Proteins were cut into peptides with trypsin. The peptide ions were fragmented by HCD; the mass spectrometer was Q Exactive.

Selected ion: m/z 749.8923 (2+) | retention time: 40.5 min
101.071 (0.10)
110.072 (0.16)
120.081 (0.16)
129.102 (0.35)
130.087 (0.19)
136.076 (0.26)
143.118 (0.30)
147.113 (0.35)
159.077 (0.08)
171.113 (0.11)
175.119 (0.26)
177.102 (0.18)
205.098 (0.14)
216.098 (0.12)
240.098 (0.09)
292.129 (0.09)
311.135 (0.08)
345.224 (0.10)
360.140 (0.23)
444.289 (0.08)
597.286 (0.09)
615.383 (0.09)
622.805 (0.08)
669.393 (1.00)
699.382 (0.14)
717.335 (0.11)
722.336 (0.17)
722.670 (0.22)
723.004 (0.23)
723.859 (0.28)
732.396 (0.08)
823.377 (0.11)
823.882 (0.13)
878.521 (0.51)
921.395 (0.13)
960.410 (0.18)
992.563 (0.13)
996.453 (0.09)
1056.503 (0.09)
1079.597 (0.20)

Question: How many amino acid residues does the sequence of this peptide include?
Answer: Length: 14 residues.

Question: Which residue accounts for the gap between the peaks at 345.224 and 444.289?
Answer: Subtraction gives 99.065, which matches the residue mass of valine (V) (99.068).

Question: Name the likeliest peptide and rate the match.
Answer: GFSQSNPSHLVVAR
Reliability: 99%

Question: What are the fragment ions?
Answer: {"Q immonium": 101.071, "H immonium": 110.072, "F immonium": 120.081, "y1": 175.119, "a2": 177.102, "b2": 205.098, "b3": 292.129, "y3": 345.224, "y4": 444.289, "y8": 878.521, "y9": 992.563, "y10": 1079.597}

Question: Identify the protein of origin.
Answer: MIP05919p (Dmel\CG4884, Q9VAX9), residues 134 to 147.

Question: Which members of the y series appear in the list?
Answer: y1, y3, y4, y8, y9 and y10.

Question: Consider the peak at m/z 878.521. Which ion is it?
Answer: The peak at m/z 878.521 comes from y8, that is, the last 8 residues (PSHLVVAR), charge 1+.